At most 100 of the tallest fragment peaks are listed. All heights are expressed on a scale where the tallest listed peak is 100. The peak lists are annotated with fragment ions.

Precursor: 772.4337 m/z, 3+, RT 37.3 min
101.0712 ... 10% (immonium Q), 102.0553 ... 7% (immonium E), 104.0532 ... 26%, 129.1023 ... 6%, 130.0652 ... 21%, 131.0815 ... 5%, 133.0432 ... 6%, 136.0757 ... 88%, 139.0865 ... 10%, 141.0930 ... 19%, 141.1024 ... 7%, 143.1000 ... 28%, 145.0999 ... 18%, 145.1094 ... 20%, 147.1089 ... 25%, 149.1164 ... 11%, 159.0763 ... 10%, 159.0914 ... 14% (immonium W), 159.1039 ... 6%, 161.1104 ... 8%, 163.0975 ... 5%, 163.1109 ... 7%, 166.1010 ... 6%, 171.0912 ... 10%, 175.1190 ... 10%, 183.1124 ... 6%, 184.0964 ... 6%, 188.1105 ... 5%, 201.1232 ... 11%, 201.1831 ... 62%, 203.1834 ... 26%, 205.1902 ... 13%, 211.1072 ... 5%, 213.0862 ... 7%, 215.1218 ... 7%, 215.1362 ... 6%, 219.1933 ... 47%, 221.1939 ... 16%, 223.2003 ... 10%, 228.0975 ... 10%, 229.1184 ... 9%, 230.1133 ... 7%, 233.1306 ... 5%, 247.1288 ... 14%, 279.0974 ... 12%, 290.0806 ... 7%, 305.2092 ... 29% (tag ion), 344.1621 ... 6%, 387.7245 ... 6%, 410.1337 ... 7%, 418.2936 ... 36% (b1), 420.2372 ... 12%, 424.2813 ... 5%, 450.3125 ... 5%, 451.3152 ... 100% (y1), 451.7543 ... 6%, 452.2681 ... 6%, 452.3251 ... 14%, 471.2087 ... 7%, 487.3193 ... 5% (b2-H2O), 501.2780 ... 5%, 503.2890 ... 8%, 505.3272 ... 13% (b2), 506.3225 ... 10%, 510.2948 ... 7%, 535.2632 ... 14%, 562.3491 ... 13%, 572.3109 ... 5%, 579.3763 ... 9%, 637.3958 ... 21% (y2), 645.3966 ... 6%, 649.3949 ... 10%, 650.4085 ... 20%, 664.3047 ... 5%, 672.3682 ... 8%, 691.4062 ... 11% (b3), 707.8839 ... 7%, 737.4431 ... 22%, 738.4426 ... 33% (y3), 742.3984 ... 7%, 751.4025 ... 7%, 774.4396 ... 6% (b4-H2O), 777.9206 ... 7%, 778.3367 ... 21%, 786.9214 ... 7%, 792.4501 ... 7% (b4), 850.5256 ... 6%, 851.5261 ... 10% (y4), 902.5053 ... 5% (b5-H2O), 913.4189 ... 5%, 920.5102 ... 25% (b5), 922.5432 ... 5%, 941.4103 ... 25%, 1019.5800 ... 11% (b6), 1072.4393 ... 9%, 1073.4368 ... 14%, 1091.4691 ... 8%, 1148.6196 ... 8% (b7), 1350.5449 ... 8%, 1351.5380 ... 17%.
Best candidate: [iTRAQ8plex]-ISWTQVETGSAITWK[iTRAQ8plex] - 0.99
PTMs: an iTRAQ 8-plex tag on the N-terminus and an iTRAQ 8-plex tag on K15; Calculated monoisotopic mass: 2314.2783 Da; Precursor mass error: +0.4 ppm; Intensity explained: 26%; Source protein: Fe-S cluster assembly protein (sufB, B0JGC6); Precursor neutral mass: 2314.279 Da; Order not fixed by the main ion series: T8-A11

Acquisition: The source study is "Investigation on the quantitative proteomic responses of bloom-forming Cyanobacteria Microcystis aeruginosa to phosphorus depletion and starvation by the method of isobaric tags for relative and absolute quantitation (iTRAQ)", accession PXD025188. Sampled organism(s): Microcystis aeruginosa. The study asks how phosphorus limitation changes the proteome of the bloom-forming cyanobacterium Microcystis aeruginosa FACHB-905 and its microcystin production. Cultures were grown for 7 days at 5.4, 0.054 or 0 mg/L phosphorus, and biological replicates were combined in one 8-plex iTRAQ experiment. The runs are the 15 SCX fractions of that single labelled mixture. Experimental condition: strain: FACHB-905; material: cells; medium: BG-11 with varied phosphorus; time: 7 days; mixed conditions: phosphorus 5.4 mg/L (2 replicates), 0.054 mg/L (3 replicates), 0 mg/L (3 replicates); fraction: SCX fraction 5. For digestion, trypsin was used. Fragmentation: HCD; instrument: Q Exactive HF.